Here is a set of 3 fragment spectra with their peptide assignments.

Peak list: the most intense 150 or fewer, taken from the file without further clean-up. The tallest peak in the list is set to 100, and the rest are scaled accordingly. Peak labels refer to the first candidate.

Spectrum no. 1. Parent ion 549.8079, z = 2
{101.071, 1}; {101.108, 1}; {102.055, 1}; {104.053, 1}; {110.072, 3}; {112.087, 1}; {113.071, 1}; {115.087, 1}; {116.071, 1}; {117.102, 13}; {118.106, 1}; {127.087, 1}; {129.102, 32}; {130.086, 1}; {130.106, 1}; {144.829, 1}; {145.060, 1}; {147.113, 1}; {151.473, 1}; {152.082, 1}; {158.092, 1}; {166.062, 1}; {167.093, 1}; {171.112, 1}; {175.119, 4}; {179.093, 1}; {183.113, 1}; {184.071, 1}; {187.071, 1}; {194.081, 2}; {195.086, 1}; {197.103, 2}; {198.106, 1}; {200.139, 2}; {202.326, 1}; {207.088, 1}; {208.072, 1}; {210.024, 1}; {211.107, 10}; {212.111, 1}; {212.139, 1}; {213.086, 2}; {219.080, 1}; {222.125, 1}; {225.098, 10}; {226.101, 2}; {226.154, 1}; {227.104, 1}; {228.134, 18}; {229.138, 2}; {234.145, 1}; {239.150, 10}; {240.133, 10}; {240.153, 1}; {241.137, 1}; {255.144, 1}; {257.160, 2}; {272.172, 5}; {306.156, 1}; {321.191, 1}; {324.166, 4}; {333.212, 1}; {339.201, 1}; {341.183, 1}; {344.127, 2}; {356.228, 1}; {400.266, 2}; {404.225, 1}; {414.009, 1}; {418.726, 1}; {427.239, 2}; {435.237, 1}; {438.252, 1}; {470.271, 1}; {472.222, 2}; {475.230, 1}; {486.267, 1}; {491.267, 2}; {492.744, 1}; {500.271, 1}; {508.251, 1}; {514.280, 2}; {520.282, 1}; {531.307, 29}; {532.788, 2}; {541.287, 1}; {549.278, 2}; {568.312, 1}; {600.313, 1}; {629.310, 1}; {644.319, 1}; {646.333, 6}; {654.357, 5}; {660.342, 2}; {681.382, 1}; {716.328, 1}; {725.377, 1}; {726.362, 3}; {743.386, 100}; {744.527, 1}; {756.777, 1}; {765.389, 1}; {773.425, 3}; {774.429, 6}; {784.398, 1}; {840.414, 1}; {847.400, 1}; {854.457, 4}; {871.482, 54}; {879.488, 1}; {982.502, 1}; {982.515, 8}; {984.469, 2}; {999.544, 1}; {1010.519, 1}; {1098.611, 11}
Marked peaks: 101.071: imm(Q); 101.108: imm(K); 104.053: imm(M); 112.087: imm(R-NH3); 158.092: y1-NH3; 175.119: y1; 200.139: a2; 211.107: b2-NH3; 212.111: b2-NH3 iso1; 213.086: internal PD; 226.154: internal KP; 228.134: b2; 229.138: b2 iso1; 255.144: y2-NH3; 257.160: internal QK; 272.172: y2; 339.201: b3-NH3; 341.183: internal KPD; 344.127: internal PDM; 356.228: b3; 400.266: y3; 427.239: y7-H2O(2+); 472.222: internal KPDM; 491.267: y8-H2O(2+); 500.271: y8(2+); 514.280: y4-NH3; 531.307: y4; 568.312: b5; 629.310: y5-NH3; 646.333: y5; 725.377: y6-H2O; 726.362: y6-NH3; 743.386: y6; 854.457: y7-NH3; 871.482: y7; 982.515: y8-NH3; 999.544: y8; 1098.611: prec
Sequence: VQKPDMKPR
Est. probability: 0.99
Calculated monoisotopic mass: 1097.6015 Da | Intensity explained: 67% | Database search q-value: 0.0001

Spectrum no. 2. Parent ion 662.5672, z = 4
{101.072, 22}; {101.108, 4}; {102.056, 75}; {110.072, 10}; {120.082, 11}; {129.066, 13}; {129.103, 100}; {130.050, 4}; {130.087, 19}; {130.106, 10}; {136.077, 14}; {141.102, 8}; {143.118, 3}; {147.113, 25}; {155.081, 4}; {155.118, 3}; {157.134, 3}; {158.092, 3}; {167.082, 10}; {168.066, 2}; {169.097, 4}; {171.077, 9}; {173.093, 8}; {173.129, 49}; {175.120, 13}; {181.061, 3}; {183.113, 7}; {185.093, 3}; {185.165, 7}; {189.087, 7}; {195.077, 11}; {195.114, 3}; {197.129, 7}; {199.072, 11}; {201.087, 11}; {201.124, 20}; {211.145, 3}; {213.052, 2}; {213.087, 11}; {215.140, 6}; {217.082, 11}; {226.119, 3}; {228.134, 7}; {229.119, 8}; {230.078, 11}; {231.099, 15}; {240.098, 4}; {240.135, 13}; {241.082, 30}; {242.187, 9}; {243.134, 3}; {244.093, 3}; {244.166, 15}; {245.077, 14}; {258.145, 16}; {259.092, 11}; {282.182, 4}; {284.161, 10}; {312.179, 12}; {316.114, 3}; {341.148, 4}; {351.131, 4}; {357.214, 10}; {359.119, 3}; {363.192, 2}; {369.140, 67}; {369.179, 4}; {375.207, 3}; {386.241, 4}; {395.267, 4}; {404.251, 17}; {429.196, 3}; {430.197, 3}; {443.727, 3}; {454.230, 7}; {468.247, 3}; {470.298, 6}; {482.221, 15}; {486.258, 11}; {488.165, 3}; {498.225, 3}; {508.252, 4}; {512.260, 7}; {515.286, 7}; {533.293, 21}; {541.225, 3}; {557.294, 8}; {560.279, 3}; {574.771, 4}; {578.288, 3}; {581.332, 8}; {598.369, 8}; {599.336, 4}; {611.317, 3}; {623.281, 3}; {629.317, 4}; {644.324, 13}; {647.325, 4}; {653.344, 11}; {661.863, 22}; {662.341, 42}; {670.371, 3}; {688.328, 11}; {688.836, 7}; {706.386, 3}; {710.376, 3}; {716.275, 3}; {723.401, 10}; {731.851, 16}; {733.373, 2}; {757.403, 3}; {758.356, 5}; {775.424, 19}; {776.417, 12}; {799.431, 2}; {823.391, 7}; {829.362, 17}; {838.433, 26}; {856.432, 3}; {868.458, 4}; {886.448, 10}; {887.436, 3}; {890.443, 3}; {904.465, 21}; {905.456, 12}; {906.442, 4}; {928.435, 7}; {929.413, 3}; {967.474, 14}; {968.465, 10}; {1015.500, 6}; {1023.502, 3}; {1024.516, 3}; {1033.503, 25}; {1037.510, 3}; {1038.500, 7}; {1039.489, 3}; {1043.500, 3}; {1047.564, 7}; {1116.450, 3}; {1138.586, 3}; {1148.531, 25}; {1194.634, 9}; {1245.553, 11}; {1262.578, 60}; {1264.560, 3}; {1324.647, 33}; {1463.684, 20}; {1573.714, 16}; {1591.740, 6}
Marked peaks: 101.072: imm(Q); 101.108: imm(K); 102.056: a1; 129.103: y1-H2O; 130.087: y1-NH3; 130.106: y1-H2O iso1; 147.113: y1; 173.093: internal EA-CO; 173.129: internal SL-CO; 183.113: internal SL-H2O; 189.087: internal ES-CO; 199.072: internal ES-H2O; 201.087: internal EA; 201.124: internal SL; 215.140: internal EL-CO; 217.082: internal ES; 228.134: internal LN; 229.119: internal ID; 230.078: internal ND; 231.099: a2; 241.082: b2-H2O; 242.187: internal LK; 243.134: internal EL; 245.077: internal DE; 258.145: y2-H2O; 259.092: b2; 316.114: internal DEA; 357.214: internal KID; 359.119: internal NDE; 369.140: b3-H2O; 386.241: y3-H2O; 404.251: y3; 429.196: internal IDEA; 430.197: internal SLND; 443.727: y7-H2O(2+); 470.298: internal LKID; 482.221: b4-H2O; 486.258: internal KIDE; 488.165: internal NDEE; 508.252: y8-H2O(2+); 515.286: y4-H2O; 533.293: y4; 574.771: y9(2+); 623.281: y10-NH3(2+); 644.324: y5-H2O; 688.328: y11(2+); 688.836: y11(2+) iso1; 723.401: b6-H2O; 731.851: y12(2+); 757.403: y6-H2O; 775.424: y6; 838.433: b7-H2O; 886.448: y7-H2O; 887.436: y7-NH3; 904.465: y7; 967.474: b8-H2O; 1015.500: y8-H2O; 1033.503: y8; 1039.489: b9-NH3; 1148.531: y9; 1245.553: y10-NH3; 1262.578: y10; 1573.714: y13-H2O; 1591.740: y13
Sequence: EEQLKIDEAESLNDEELEEKEK
Est. probability: 0.99
Calculated monoisotopic mass: 2646.2396 Da | Intensity explained: 63% | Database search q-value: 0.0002

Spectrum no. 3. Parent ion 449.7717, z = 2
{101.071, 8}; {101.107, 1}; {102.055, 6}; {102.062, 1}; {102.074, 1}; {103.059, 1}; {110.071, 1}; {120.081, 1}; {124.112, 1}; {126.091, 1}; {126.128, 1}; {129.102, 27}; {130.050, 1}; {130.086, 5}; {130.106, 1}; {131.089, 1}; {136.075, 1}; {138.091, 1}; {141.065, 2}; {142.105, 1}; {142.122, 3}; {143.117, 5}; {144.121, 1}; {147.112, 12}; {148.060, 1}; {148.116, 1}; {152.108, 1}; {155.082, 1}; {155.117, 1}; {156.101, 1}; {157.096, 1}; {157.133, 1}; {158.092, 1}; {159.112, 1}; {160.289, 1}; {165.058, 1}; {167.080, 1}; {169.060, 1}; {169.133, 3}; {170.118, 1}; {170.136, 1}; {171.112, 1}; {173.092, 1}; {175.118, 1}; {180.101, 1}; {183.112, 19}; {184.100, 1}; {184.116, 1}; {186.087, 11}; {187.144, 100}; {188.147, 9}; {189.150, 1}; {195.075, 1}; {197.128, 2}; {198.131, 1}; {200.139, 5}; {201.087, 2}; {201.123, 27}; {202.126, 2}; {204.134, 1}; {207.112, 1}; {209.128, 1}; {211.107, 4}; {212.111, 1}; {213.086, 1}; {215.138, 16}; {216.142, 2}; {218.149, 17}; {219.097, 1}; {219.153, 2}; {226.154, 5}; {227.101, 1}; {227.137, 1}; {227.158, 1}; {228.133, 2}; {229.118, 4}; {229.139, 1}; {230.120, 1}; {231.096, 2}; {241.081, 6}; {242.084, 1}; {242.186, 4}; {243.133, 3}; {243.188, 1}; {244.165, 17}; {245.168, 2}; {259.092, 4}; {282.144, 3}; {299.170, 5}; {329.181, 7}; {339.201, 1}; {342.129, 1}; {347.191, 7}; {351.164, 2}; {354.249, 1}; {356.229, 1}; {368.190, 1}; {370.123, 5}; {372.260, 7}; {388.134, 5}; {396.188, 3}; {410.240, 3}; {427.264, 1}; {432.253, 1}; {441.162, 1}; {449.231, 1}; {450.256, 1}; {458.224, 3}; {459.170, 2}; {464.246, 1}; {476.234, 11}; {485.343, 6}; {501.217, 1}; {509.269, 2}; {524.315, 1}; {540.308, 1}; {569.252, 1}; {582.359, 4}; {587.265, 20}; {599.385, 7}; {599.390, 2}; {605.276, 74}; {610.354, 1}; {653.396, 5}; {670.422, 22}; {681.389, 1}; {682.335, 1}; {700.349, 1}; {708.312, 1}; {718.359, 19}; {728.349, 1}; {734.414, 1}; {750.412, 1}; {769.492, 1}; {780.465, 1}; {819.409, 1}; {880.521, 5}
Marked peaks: 101.107: imm(K); 102.055: a1; 103.059: a1 iso1; 129.102: y1-H2O; 130.086: y1-NH3; 130.106: y1-H2O iso1; 131.089: y1-NH3 iso1; 147.112: y1; 148.116: y1 iso1; 201.123: a2; 202.126: a2 iso1; 211.107: b2-H2O; 212.111: b2-H2O iso1; 226.154: y2-H2O; 227.137: y2-NH3; 227.158: y2-H2O iso1; 229.118: b2; 230.120: b2 iso1; 244.165: y2; 245.168: y2 iso1; 282.144: b3-H2O; 299.170: internal ANL; 354.249: y3-H2O; 356.229: internal NLK; 372.260: y3; 396.188: b4-H2O; 427.264: internal ANLK; 485.343: y4; 509.269: b5-H2O; 582.359: y5-NH3; 599.385: y5; 653.396: y6-NH3; 670.422: y6; 734.414: b7-H2O; 769.492: y7
Sequence: EVANLKPK
Est. probability: 0.99
Calculated monoisotopic mass: 897.5284 Da | Intensity explained: 30% | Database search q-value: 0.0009

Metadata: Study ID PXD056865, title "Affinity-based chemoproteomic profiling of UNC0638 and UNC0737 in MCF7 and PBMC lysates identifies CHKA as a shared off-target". Source organism: Homo sapiens. The proteins were cleaved with trypsin. Data were collected on Q Exactive. Fragment m/z values are singly charged equivalents where a charge could be assigned, and as recorded otherwise.